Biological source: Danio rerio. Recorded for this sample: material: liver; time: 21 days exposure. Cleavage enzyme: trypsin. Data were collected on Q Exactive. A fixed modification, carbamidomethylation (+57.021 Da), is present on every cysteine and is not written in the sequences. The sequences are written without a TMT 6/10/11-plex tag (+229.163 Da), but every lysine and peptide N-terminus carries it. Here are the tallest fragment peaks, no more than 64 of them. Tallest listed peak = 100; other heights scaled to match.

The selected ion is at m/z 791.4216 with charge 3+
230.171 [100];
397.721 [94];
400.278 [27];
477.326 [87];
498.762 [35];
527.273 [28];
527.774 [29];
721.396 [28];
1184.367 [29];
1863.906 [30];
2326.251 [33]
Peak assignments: 477.326 [y2 +TK], 721.396 [y4 +ED], 397.721 [b6(2+)], 498.762 [b8(2+) +MA], 527.273 [b9(2+) +G], 230.171 [cleaved tag], 527.774 [b9(2+) isotope]
Proposed sequence: VHGDVGMAGVAIDTVEDTK, 90%
Modifications: only the fixed ones
Chemical formula: C96[13C]8H172N24[15N]2O34S
Intensity explained: 77%
Backbone bonds with an ion: 5 of 18
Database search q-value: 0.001
Taxon: Danio rerio
Observed mass: 2371.243 Da
Residues the ladder does not order: V1-G6, M7-A8, V10-V15, E16-D17, T18-K19